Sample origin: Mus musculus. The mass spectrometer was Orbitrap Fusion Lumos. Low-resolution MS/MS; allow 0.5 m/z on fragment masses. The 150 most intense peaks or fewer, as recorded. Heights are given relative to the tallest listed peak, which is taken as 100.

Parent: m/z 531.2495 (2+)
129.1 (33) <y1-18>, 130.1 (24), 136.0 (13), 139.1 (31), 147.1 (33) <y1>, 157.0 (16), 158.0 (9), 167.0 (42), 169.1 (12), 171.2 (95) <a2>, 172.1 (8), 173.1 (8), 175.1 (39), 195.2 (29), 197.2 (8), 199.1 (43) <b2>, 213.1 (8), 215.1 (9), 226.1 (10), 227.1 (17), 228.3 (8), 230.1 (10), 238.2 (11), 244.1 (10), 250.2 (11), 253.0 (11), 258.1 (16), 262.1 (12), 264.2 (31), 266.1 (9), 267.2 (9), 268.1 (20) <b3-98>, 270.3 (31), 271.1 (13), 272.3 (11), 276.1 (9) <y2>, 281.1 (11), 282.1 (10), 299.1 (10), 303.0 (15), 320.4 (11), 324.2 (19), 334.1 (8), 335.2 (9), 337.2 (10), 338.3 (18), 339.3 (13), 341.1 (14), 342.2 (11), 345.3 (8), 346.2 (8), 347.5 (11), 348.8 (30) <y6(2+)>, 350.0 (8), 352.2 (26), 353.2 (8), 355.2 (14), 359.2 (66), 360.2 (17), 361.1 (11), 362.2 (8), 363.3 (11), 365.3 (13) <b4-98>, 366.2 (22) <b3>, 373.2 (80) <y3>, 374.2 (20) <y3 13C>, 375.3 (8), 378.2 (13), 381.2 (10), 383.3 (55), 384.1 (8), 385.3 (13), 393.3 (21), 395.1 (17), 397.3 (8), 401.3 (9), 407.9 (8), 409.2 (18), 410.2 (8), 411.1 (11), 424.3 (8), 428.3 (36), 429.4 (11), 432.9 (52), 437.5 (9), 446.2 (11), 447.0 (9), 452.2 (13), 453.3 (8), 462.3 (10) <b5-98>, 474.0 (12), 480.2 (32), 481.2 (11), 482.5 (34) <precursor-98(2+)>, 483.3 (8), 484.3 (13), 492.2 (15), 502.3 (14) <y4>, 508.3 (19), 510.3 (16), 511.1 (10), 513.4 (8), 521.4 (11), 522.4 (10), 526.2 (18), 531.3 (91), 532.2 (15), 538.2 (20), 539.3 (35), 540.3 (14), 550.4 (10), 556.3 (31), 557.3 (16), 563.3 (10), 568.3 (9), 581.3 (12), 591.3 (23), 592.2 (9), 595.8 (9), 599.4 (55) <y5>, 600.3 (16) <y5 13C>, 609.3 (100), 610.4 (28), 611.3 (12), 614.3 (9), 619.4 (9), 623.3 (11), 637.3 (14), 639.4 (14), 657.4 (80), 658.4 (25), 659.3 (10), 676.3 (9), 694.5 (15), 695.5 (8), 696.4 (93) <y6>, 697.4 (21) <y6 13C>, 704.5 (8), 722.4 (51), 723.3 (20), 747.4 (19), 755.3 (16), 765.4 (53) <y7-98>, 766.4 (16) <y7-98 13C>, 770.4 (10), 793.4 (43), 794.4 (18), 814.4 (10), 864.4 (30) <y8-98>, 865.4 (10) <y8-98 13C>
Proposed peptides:
1) VVS(ph)PPEPEK (confident)
Mods: phosphorylation on S3
Formula: C44H73N10O18P
Precursor mass error: +0.2 ppm
Organism: Mus musculus